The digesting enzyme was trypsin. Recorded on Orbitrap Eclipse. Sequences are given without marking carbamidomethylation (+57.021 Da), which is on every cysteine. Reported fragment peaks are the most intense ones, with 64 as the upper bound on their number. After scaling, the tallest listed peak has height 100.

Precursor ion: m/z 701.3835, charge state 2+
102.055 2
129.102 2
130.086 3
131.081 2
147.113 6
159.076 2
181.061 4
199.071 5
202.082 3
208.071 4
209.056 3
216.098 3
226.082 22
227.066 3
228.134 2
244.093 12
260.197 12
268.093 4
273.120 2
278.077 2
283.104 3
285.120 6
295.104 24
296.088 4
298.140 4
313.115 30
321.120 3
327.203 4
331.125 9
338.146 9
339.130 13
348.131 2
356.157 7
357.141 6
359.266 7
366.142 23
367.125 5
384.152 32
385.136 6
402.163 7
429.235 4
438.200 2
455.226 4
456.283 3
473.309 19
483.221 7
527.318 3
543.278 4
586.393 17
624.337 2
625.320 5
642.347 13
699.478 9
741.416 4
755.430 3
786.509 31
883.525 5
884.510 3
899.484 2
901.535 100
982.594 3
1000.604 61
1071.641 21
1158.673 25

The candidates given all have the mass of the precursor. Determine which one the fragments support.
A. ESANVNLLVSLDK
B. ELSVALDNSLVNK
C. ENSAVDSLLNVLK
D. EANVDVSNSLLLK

Option C.

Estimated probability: 99%
Peaks accounted for: 102.055: a1, 129.102: y1-H2O, 130.086: y1-NH3, 131.081: internal-SA-CO, 147.113: y1, 159.076: internal-SA, 202.082: internal-NS, 216.098: a2, 226.082: b2-H2O, 227.066: b2-NH3, 228.134: internal-LN, 244.093: b2, 260.197: y2, 273.120: internal-NSA, 313.115: b3-H2O, 327.203: internal-LNV, 331.125: b3, 359.266: y3, 384.152: b4-H2O, 385.136: b4-NH3, 402.163: b4, 429.235: internal-DSLL, 456.283: y4-NH3, 473.309: y4, 483.221: b5-H2O, 527.318: y10-H2O^2, 586.393: y5, 699.478: y6, 786.509: y7, 883.525: y8-H2O, 884.510: y8-NH3, 901.535: y8, 982.594: y9-H2O, 1000.604: y9, 1071.641: y10, 1158.673: y11